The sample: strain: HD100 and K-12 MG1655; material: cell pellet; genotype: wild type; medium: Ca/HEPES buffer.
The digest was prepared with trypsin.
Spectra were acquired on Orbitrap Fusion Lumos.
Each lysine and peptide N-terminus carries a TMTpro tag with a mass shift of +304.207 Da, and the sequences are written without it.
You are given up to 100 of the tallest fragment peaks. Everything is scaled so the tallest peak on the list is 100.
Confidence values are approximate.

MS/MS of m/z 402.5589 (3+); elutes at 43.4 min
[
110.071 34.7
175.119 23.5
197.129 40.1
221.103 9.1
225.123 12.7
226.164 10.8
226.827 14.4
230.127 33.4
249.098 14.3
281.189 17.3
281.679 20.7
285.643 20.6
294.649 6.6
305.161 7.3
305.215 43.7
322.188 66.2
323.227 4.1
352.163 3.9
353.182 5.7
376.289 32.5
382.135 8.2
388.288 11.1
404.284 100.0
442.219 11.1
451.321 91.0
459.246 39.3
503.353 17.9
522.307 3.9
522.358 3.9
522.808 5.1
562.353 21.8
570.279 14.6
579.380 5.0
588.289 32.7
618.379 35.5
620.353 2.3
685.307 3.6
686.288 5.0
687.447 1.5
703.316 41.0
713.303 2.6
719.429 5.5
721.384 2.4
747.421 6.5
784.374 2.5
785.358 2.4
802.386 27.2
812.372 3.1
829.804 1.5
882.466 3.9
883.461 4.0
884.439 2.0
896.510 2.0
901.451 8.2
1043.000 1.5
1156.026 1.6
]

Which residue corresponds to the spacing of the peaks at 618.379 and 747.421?
A residue mass of 129.043, that of glutamate (E), matches the observed gap of 129.042.

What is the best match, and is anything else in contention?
{"VVDEHFR": "very high, 99%"}

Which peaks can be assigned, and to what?
110.071 -> H immonium, 175.119 -> y1, 230.127 -> y3++, 285.643 -> y4-H2O++, 294.649 -> y4++, 305.161 -> y2-NH3, 305.215 -> cleaved tag, 322.188 -> y2, 352.163 -> y5++, 376.289 -> a1, 382.135 -> int. DEH, 404.284 -> b1, 442.219 -> y3-NH3, 459.246 -> y3, 503.353 -> b2, 570.279 -> y4-H2O, 588.289 -> y4, 618.379 -> b3, 685.307 -> y5-H2O, 686.288 -> y5-NH3, 703.316 -> y5, 719.429 -> a4, 747.421 -> b4, 784.374 -> y6-H2O, 785.358 -> y6-NH3, 802.386 -> y6

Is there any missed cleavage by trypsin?
No missed cleavages.

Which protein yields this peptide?
Phosphatidylglycerol--prolipoprotein diacylglyceryl transferase (lgt, P60967), residues 290 to 296.

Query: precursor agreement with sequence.
m/z calculated: 402.5581. Resulting error: +2.0 ppm.